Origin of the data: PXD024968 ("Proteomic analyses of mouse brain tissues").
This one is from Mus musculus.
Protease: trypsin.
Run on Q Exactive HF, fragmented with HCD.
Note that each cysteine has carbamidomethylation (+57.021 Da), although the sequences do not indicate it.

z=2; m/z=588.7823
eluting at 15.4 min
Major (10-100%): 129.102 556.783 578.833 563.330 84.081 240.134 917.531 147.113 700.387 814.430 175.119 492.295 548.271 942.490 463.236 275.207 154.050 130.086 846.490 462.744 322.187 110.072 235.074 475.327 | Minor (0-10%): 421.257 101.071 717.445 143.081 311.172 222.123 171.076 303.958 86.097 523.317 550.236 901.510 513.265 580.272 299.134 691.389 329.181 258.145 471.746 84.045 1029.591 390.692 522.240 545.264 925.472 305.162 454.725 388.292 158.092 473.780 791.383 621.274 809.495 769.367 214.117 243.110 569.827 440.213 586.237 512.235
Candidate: SM(ox)QNHAAVFR 99%
Calculated monoisotopic mass: 1175.5506 Da
Mass error: -0.4 ppm
Bond coverage: 9 of 9
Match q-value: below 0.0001
Protein's organism: Mus musculus
Measured neutral mass: 1175.550 Da
Order not shown by the fragments: none
Assigned peaks: 84.045 Imm-Q-NH3; 101.071 Imm-Q; 110.072 Imm-H; 158.092 y1-NH3; 171.076 b2-CH4SO; 175.119 y1; 235.074 b2; 299.134 b3-CH4SO; 305.162 y2-NH3; 322.187 y2; 421.257 y3; 463.236 y8-NH3 2+; 471.746 y8 2+; 492.295 y4; 513.265 y9-CH4SO 2+; 545.264 y9 2+; 550.236 b5-CH4SO; 556.783 precursor-CH4SO 2+; 563.330 y5; 580.272 precursor-NH3 2+; 621.274 b6-CH4SO; 700.387 y6; 791.383 b8-CH4SO; 814.430 y7; 942.490 y8
Probably co-isolated: EKAEELSLKK (2+), giving 147.113 y1; 258.145 b2; 275.207 y2; 329.181 b3; 388.292 y3; 475.327 y4; 717.445 y6; 846.490 y7; 917.531 y8